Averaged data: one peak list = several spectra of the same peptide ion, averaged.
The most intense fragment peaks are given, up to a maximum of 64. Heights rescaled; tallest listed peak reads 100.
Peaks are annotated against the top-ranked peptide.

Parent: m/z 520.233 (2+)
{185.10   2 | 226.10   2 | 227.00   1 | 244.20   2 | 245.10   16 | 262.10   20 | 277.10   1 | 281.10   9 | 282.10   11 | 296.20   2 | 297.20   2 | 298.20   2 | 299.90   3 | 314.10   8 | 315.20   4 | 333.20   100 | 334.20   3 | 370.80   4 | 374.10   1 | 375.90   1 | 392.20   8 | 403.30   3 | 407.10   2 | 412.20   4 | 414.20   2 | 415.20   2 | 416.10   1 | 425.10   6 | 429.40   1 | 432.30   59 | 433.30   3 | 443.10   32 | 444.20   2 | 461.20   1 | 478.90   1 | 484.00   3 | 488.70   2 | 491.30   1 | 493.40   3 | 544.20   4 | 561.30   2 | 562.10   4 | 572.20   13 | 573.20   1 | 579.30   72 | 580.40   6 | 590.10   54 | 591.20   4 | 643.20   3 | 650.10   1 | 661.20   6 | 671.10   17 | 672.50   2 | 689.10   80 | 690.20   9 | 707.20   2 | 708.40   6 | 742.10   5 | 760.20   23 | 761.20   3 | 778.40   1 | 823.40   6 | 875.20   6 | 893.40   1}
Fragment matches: 244.20: y2-H2O | 245.10: y2-NH3 | 262.10: y2 | 281.10: y5-H2O++ | 314.10: b3-H2O | 333.20: y3 | 412.20: y7++ | 432.30: y4 | 433.30: y4 13C | 443.10: b4-H2O | 444.20: b4-H2O 13C | 461.20: b4 | 561.30: y5-H2O | 579.30: y5 | 580.40: y5 13C | 708.40: y6 | 760.20: b7-H2O | 761.20: b7-H2O 13C | 823.40: y7
Proposed peptide: ESDEFVADK
Confidence in the match: 99%
PTMs: none | Theoretical neutral mass: 1038.4506 Da | Explained intensity: 56% | Cleavages seen: 6 of 8 | Stretches of unproven order: E1-S2, D8-K9

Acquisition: Sample: Schizosaccharomyces pombe. Fragmentation used: CID. Fragments were measured at unit resolution, so match them within 0.5 m/z.